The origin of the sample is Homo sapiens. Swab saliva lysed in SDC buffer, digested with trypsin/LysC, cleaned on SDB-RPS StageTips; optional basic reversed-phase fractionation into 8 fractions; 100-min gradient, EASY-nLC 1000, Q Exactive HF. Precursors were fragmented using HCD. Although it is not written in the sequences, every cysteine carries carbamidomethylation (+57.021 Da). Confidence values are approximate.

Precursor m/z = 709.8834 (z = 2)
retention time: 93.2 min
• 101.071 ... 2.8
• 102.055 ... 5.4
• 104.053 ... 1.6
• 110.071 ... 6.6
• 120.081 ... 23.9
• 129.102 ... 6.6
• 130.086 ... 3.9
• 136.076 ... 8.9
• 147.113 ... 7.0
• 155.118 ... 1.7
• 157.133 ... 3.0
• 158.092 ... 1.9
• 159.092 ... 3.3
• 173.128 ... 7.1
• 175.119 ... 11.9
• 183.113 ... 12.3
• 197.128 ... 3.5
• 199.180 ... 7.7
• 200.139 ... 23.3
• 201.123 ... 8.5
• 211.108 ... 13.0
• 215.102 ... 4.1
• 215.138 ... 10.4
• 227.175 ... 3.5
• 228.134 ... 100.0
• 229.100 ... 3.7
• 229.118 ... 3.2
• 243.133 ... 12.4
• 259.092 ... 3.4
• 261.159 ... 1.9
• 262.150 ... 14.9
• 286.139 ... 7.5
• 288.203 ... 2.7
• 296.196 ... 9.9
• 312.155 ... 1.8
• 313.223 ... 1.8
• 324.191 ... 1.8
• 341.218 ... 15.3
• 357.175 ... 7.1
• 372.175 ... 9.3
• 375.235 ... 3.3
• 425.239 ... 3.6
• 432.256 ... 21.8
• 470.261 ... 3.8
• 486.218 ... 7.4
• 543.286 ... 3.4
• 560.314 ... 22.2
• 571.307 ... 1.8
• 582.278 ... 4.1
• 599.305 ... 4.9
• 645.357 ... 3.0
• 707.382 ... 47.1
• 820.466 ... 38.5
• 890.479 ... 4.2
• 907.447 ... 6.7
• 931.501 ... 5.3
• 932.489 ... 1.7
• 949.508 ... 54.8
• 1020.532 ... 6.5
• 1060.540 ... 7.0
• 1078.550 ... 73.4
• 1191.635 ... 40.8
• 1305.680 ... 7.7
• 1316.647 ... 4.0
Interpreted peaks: 101.071 -> imm. Q, 102.055 -> imm. E, 120.081 -> imm. F, 158.092 -> y1-NH3, 173.128 -> internal IS-CO, 175.119 -> y1, 183.113 -> internal IS-H2O, 200.139 -> a2, 201.123 -> internal IS, 211.108 -> b2-NH3, 215.138 -> internal IE-CO, 228.134 -> b2, 243.133 -> internal IE, 259.092 -> internal EE, 261.159 -> internal LF, 262.150 -> y2, 313.223 -> a3, 324.191 -> b3-NH3, 341.218 -> b3, 357.175 -> internal NIE, 372.175 -> internal IEE, 375.235 -> y3, 432.256 -> y4, 470.261 -> b4, 486.218 -> internal NIEE, 543.286 -> y5-NH3, 560.314 -> y5, 571.307 -> a5, 582.278 -> b5-NH3, 599.305 -> b5, 707.382 -> y6, 820.466 -> y7, 931.501 -> y8-H2O, 932.489 -> y8-NH3, 949.508 -> y8, 1060.540 -> y9-H2O, 1078.550 -> y9, 1191.635 -> y10, 1305.680 -> y11
Putative peptide: INIEELFQGISR
Assignment confidence: 99%
Mods: none | Error: -3.0 ppm | Matched intensity: 84% | Bonds covered: 11 of 11 | Protein match: Ras-related protein Rab-31 (RAB31, Q13636) | Protein positions: 154-165 | Organism: Homo sapiens | Neutral mass: 1417.752 Da | Residues the ladder does not order: none